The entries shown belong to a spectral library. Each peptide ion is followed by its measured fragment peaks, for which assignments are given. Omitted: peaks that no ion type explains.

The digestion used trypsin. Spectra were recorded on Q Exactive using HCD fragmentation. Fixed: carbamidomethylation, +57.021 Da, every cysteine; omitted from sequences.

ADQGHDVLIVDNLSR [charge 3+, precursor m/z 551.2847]
159.08 <87> <a2> | 175.12 <397> <y1> |
187.07 <43> <b2> | 262.15 <133> <y2> |
343.16 <38> <DNL internal> | 375.24 <90> <y3> |
418.70 <76> <b8^2> | 472.25 <39> <y4-17> |
489.28 <423> <y4> | 604.30 <999> <y5> |
624.23 <149> <b6> | 686.35 <89> <y6-17> |
703.37 <962> <y6> | 723.30 <474> <b7> |
808.39 <96> <a8> | 816.45 <278> <y7> |
836.39 <866> <b8> | 949.47 <350> <b9>
Est. probability: 99%

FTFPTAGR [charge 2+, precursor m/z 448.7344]
70.07 <207> <immonium P> | 74.06 <39> <immonium T> |
112.09 <13> <immonium R-17> | 120.08 <999> <immonium F> |
158.09 <30> <y1-17> | 175.12 <90> <y1> |
217.13 <17> <FP-28 internal> | 221.13 <264> <a2> |
231.11 <227> <b2-18> | 245.13 <16> <FP internal> |
249.12 <150> <b2> | 251.14 <264> <y5^2> |
270.14 <11> <PTA internal> | 303.18 <32> <y3> |
324.68 <108> <y6^2> | 378.18 <53> <b3-18> |
404.22 <100> <y4> | 483.26 <12> <y5-18> |
501.28 <653> <y5> | 648.34 <253> <y6> |
749.39 <54> <y7>
Est. probability: 99%

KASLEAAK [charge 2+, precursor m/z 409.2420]
60.05 <13> <immonium S> | 84.08 <703> <immonium K-17> |
86.10 <62> <immonium L/I> | 101.11 <67> <a1> |
129.10 <999> <y1-18> | 130.09 <139> <y1-17> |
147.11 <341> <y1> | 183.11 <29> <b2-17> |
200.14 <12> <b2> | 218.15 <39> <y2> |
289.19 <49> <y3> | 400.73 <143> <precursor-17^2> |
512.27 <11> <b5-17> | 531.32 <12> <y5> |
582.32 <10> <b6-18> | 600.33 <10> <b6> |
618.34 <76> <y6> | 671.37 <15> <b7> |
672.36 <11> <y7-17> | 689.38 <125> <y7>
Est. probability: 99%

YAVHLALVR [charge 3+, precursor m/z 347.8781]
86.10 <248> <immonium L/I> | 110.07 <244> <immonium H> |
136.08 <999> <immonium Y> | 175.12 <98> <y1> |
207.11 <109> <a2> | 209.14 <11> <VH-28 internal> |
223.16 <45> <HL-28 internal> | 235.11 <24> <b2> |
237.13 <74> <VH internal> | 251.15 <64> <HL internal> |
274.19 <43> <y2> | 308.17 <123> <AVH internal> |
354.73 <483> <y6^2> | 387.27 <80> <y3> |
404.26 <56> <y7^2> | 421.25 <21> <AVHL internal> |
439.78 <89> <y8^2> | 458.31 <274> <y4> |
471.23 <26> <b4> | 571.39 <308> <y5> |
708.45 <100> <y6>
Est. probability: 99%

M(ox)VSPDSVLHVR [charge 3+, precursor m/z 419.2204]
88.04 <109> <immonium D> | 110.07 <375> <immonium H> |
175.12 <911> <y1> | 183.11 <187> <b2-64> |
206.13 <194> <y3^2> | 219.12 <999> <a2> |
247.11 <255> <b2> | 262.67 <200> <y4^2> |
270.14 <136> <b3-64> | 274.19 <349> <y2> |
282.11 <90> <SPD-18 internal> | 300.12 <228> <SPD internal> |
308.18 <122> <y8^3> | 334.14 <139> <b3> |
355.72 <223> <y6^2> | 397.89 <140> <precursor-64^3> |
398.22 <141> <precursor-64^3 13C> | 411.25 <788> <y3> |
413.23 <194> <y7^2> | 461.76 <659> <y8^2> |
496.26 <103> <y9-18^2> | 505.27 <447> <y9^2> |
524.33 <913> <y4> | 569.25 <140> <b6-64> |
623.40 <178> <y5> | 710.43 <364> <y6> |
825.46 <349> <y7>
Est. probability: 99%